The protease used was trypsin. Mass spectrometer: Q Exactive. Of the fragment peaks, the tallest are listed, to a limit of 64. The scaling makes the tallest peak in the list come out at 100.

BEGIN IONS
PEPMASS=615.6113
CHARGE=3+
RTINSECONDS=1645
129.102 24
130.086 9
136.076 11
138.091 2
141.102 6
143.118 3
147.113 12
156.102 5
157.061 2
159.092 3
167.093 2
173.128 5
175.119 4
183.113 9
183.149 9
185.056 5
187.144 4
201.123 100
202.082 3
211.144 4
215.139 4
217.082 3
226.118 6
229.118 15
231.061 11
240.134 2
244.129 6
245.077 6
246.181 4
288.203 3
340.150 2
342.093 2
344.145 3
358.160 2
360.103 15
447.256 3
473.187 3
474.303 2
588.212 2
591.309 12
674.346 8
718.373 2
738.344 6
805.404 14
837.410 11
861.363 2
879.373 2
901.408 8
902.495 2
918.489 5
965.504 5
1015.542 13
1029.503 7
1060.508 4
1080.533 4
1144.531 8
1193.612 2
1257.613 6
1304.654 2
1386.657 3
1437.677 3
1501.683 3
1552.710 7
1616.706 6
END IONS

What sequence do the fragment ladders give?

Precursor at m/z 615.6113 and 3+, hence neutral mass 1843.812 Da.

The y-ion series, read from the C-terminus, with a start of 19.018 (water plus a proton):
y1 147.113: +128.095 = K
y2 246.181: +99.068 = V
y4 447.256: +201.075 = possibly N + S (order not shown)
y6 591.309: +144.053 = possibly G + S (order not shown)
y7 738.344: +147.035 = M(+15.99)
y8 901.408: +163.064 = Y
y9 1029.503: +128.095 = K
y10 1144.531: +115.028 = D
y11 1257.613: +113.082 = L/I
y12 1386.657: +129.044 = E
y13 1501.683: +115.026 = D
y14 1616.706: +115.023 = D
From the last y ion to the intact peptide (MH+): 228.11 = possibly D + L/I, or E + V (order not shown)

From a start of one proton (1.007), the b ions read from the N-terminal end:
b2 229.118: +228.111 = possibly D + L/I, or E + V, or M + P (order not shown)
b3 344.145: +115.027 = D
b5 588.212: +244.067 = possibly D + E (order not shown)

What the steps support is [228.111]DDELDKYM(ox)[144.053][201.075]VK; they leave the rest open. Any L could be I.

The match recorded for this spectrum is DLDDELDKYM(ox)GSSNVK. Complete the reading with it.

The gap of 228.111 is DL, calculated 228.111.
The gap of 144.053 is GS, calculated 144.053.
The gap of 201.075 is SN, calculated 201.075.
The peptide's calculated mass is 1843.815 Da.

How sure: almost certain, 99%
Peak identities: 129.102 = y1-H2O; 130.086 = y1-NH3; 136.076 = imm. Y; 147.113 = y1; 201.123 = a2; 202.082 = internal SN; 217.082 = internal DE-CO; 229.118 = b2; 231.061 = internal DD; 244.129 = internal DK; 245.077 = internal DE; 246.181 = y2; 340.150 = internal DEL-H2O; 342.093 = internal DDE-H2O; 344.145 = b3; 358.160 = internal DEL; 360.103 = internal DDE; 447.256 = y4; 473.187 = internal LDDE; 588.212 = b5; 591.309 = y6; 674.346 = y7-CH4SO; 738.344 = y7; 837.410 = y8-CH4SO; 901.408 = y8; 965.504 = y9-CH4SO; 1029.503 = y9; 1080.533 = y10-CH4SO; 1144.531 = y10; 1193.612 = y11-CH4SO; 1257.613 = y11; 1386.657 = y12; 1437.677 = y13-CH4SO; 1501.683 = y13; 1552.710 = y14-CH4SO; 1616.706 = y14